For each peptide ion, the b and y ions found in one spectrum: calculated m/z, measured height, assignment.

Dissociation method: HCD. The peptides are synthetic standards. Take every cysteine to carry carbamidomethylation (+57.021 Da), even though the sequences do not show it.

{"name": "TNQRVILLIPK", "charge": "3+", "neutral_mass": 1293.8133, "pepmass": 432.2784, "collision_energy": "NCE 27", "mz_values": [244.166, 597.390, 583.418, 540.369, 599.326, 470.334, 357.250, 712.410, 300.167, 500.258, 216.098, 250.632, 825.494, 147.113, 356.709, 476.339, 696.502, 938.578, 413.251, 235.670, 292.213], "intensity_values": [100, 29, 28, 27, 22, 16, 13, 13, 10, 8, 7, 6, 6, 5, 5, 4, 4, 4, 3, 2, 2], "label": ["y2", "y10++", "y5", "y9++", "b5", "y4", "y3", "b6", "b5++", "b4", "b2", "b4++", "b7", "y1", "b6++", "y8++", "y6", "b8", "b7++", "y4++", "y5++"]}

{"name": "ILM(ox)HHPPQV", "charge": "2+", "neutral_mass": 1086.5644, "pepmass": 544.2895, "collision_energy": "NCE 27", "mz_values": [440.250, 648.329, 485.750, 487.747, 861.404, 431.205, 343.198, 227.175, 714.368, 577.309, 511.270, 374.211, 745.381, 974.488, 246.145, 421.721, 118.086, 970.493], "intensity_values": [100, 52, 49, 35, 26, 22, 15, 13, 13, 9, 7, 6, 6, 5, 4, 2, 1, 1], "label": ["y4", "b5", "b8++", "y8++", "y7", "y7++", "y3", "b2", "y6", "y5", "b4", "b3", "b6", "y8", "y2", "b7++", "y1", "b8"]}

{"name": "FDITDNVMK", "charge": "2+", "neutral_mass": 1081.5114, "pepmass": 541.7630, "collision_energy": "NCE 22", "mz_values": [707.339, 820.423, 263.103, 935.450, 606.292, 410.715, 376.187, 147.113, 278.153, 491.265, 477.234, 805.373, 592.261], "intensity_values": [100, 97, 76, 34, 22, 20, 15, 10, 8, 7, 6, 3, 2], "label": ["y6", "y7", "b2", "y8", "y5", "y7++", "b3", "y1", "y2", "y4", "b4", "b7", "b5"]}